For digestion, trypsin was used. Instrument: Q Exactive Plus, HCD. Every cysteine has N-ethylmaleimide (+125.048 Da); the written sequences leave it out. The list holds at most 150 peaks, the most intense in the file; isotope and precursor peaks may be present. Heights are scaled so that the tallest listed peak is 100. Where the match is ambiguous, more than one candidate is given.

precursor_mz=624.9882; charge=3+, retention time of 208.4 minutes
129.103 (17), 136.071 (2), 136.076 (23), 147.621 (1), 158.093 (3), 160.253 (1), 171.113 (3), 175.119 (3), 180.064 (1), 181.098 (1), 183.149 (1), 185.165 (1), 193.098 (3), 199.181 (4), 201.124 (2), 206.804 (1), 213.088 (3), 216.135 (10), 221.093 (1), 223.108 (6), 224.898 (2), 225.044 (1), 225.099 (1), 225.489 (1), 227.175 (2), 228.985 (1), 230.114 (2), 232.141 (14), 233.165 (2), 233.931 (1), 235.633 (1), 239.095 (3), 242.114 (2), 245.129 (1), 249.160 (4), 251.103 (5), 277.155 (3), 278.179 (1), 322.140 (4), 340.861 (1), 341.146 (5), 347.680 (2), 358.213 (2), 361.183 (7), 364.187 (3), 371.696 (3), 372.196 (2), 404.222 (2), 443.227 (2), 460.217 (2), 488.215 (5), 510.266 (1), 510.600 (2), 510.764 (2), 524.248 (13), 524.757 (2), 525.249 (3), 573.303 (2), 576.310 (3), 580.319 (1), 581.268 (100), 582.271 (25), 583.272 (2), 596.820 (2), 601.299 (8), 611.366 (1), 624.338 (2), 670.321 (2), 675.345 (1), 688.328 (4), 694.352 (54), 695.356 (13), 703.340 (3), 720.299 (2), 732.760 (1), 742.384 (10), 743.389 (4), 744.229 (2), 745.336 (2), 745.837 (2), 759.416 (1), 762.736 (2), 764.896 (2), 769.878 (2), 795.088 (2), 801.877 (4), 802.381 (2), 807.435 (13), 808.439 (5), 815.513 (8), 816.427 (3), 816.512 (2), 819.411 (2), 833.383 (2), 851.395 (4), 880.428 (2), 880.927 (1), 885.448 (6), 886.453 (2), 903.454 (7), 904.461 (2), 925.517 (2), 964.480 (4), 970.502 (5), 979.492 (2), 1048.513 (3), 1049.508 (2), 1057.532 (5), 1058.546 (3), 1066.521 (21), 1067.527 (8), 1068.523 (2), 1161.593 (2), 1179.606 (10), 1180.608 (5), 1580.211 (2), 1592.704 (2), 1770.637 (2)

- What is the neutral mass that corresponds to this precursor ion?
  1871.943 Da, calculated as (m/z − 1.00728) × 3.

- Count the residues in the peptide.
  It has 16 residues.

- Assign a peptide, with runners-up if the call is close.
  SKPDQFLSYLLGYEGR
Confidence: very strong

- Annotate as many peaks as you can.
  136.076 is Y immonium, 158.093 is y1-17, 171.113 is internal LG, 175.119 is y1, 181.098 is y3(2+), 193.098 is internal GY-28, 199.181 is internal LL-28, 201.124 is internal LS, 213.088 is internal PD, 216.135 is b2, 221.093 is internal GY, 223.108 is internal SY-28, 227.175 is internal LL, 232.141 is y2, 249.160 is internal YL-28, 251.103 is internal SY, 277.155 is internal YL, 341.146 is internal PDQ, 347.680 is y6(2+), 361.183 is y3, 364.187 is internal LSY, 404.222 is y7(2+), 443.227 is b8-18(2+), 488.215 is internal PDQF, 524.248 is y4, 524.757 is b9-18(2+), 525.249 is y4 13C, 581.268 is y5, 582.271 is y5 13C, 583.272 is y5 13C2, 601.299 is internal PDQFL, 675.345 is a6, 688.328 is internal PDQFLS, 694.352 is y6, 695.356 is y6 13C, 703.340 is b6, 807.435 is y7, 808.439 is y7 13C, 816.427 is b7, 885.448 is b8-18, 886.453 is b8-18 13C, 903.454 is b8, 904.461 is b8 13C, 970.502 is y8, 1048.513 is b9-18, 1049.508 is b9-18 13C, 1057.532 is y9, 1066.521 is b9, 1067.527 is b9 13C, 1068.523 is b9 13C2, 1161.593 is b10-18, 1179.606 is b10, 1180.608 is b10 13C

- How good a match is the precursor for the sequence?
  The calculated m/z comes out at 624.9879, for an error of +0.5 ppm.

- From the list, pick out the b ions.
  b2, b6, b7, b8, b9 and b10.